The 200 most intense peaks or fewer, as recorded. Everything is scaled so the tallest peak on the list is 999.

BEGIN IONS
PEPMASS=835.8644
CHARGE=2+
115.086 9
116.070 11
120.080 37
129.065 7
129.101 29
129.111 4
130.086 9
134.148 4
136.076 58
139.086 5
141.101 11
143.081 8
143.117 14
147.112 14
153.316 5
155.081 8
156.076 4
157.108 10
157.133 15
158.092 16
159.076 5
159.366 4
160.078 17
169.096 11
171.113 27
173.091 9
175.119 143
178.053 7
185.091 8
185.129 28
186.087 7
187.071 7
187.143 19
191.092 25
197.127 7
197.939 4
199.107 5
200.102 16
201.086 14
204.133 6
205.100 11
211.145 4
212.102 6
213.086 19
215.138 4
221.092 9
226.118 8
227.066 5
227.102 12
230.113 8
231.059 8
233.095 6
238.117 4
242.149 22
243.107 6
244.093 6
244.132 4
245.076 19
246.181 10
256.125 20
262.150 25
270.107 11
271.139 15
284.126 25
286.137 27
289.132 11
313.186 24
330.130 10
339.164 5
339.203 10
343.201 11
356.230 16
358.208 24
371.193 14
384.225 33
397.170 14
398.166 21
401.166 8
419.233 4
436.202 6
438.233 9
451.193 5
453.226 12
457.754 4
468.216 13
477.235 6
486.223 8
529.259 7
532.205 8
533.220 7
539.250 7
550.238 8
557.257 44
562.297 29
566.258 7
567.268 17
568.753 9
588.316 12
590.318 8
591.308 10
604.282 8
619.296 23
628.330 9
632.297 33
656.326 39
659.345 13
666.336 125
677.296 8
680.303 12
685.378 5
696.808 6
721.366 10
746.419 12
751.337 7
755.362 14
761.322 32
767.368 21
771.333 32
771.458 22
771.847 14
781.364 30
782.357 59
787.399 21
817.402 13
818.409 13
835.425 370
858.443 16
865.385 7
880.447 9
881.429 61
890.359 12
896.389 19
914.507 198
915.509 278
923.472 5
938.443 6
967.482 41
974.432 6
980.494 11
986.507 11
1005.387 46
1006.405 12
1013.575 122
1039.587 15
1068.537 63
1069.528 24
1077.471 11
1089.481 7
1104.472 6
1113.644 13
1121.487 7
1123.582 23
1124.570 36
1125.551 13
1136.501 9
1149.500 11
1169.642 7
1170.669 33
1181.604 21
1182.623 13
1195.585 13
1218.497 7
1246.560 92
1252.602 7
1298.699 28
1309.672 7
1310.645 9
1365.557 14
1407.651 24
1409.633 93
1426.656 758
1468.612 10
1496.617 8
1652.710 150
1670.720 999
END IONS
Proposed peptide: EDYPNRDDVNFMR, 99%
Modifications: none
Elemental formula: C70H103N21O25S
Monoisotopic mass: 1669.7155 Da
Backbone bonds with an ion: 10 of 12
Species: Streptomyces rimosus
Precursor neutral mass: 1669.714 Da
Stretches of unproven order: P4-R6
Peaks accounted for:
120.080	Imm-F
136.076	Imm-Y
157.108	y1-H2O
158.092	y1-NH3
175.119	y1
227.066	b2-H2O
245.076	b2
289.132	y2-NH3
330.130	int. DDV
436.202	y3-NH3
453.226	y3
550.238	y4-NH3
567.268	y4
632.297	y10++
666.336	y5
771.333	y12++
781.364	y6
890.359	b7
896.389	y7
1005.387	b8
1149.500	y9-NH3
1218.497	b10
1246.560	y10-NH3
1365.557	b11
1409.633	y11-NH3
1426.656	y11
1468.612	a12
1496.617	b12
1670.720	prec

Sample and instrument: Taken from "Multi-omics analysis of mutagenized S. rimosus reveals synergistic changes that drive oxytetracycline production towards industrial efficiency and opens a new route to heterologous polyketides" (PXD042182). Organism(s): Streptomyces rimosus subsp. rimosus. Sample details: material: cells. Protein cleavage by trypsin. The data come from Q Exactive HF. Note that fragments of known charge are reported as if singly charged.